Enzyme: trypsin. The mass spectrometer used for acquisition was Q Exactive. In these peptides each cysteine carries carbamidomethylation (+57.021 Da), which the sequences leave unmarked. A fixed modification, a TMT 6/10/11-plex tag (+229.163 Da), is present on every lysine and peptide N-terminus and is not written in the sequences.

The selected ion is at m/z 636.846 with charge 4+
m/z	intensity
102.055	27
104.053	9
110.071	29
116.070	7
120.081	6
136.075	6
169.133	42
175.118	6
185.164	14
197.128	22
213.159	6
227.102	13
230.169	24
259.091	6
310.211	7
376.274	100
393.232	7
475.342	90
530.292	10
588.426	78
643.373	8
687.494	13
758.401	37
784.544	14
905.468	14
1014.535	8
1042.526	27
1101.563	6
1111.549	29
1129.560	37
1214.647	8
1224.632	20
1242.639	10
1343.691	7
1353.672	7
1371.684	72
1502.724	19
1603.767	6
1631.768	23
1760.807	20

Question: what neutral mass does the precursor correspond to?
2543.355 Da, from (m/z − 1.00728) × 4.

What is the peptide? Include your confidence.
YHLN(+0.98)FHSIEMEEPVLVK - confident

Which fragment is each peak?
y1 = 376.274 | y2 = 475.342 | y3 = 588.426 | b9 = 1371.684 | int PV-CO = 169.133 | b7 = 1129.560 | b4 = 758.401 | H immonium = 110.071 | b7-H2O = 1111.549 | E immonium = 102.055 | b6 = 1042.526 | tag ion = 230.169 | b11 = 1631.768 | int PV = 197.128 | b8-H2O = 1224.632 | b12 = 1760.807 | b10 = 1502.724 | b5 = 905.468 | y5 = 784.544 | int VL-CO = 185.164 | y4 = 687.494 | int EP = 227.102 | b2 = 530.292 | b8 = 1242.639 | M immonium = 104.053 | b3 = 643.373 | a6 = 1014.535 | a8 = 1214.647 | b1 = 393.232 | b9-H2O = 1353.672 | a9 = 1343.691 | int PVL = 310.211 | int EE = 259.091 | a11 = 1603.767 | a7 = 1101.563 | F immonium = 120.081 | Y immonium = 136.075 | int VL = 213.159

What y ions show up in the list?
y1, y2, y3, y4 and y5.